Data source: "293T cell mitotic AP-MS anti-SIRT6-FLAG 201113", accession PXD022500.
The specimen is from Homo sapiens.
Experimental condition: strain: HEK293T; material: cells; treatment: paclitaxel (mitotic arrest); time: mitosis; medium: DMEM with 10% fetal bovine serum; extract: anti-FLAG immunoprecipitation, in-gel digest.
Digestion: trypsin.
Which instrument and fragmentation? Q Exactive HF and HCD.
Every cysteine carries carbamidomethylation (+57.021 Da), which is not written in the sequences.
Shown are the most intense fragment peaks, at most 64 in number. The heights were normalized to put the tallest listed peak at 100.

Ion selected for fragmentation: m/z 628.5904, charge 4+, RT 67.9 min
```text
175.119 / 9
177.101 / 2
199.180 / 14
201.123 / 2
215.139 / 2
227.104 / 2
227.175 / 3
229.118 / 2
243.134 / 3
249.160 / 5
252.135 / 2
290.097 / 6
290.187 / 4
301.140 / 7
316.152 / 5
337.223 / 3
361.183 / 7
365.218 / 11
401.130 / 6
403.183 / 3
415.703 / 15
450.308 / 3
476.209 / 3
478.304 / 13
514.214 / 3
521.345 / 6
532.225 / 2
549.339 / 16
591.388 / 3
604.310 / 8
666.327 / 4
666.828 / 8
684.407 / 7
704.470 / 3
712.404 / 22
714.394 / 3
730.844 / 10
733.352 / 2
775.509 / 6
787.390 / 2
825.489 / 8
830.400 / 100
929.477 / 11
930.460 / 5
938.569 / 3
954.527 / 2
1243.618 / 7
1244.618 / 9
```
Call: ILPPGLLAYLESSDLVPEKDADR
Est. probability: 99%
Modified residues: none; Share of listed intensity explained: 74%; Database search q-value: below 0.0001; Measured neutral mass: 2510.332 Da; Stretches of unproven order: P3-G5, S13-L15, A21-D22
Assignments: 175.12 y1; 361.18 y3; 476.21 y4; 604.31 y5; 733.35 y6; 830.40 y7; 415.70 y7(2+); 929.48 y8; 1244.62 y11; 666.33 y12(2+); 730.84 y13(2+); 787.39 y14(2+); 227.18 b2; 478.30 b5; 591.39 b6; 704.47 b7; 775.51 b8; 938.57 b9; 199.18 a2; 450.31 a5; 201.12 internal DL-CO; 215.14 internal LE-CO; 227.10 internal PE; 229.12 internal DL; 243.13 internal LE; 252.14 internal PPG; 290.10 internal SSD; 316.15 internal SDL; 365.22 internal LPPG; 403.18 internal SSDL; 549.34 internal PPGLLA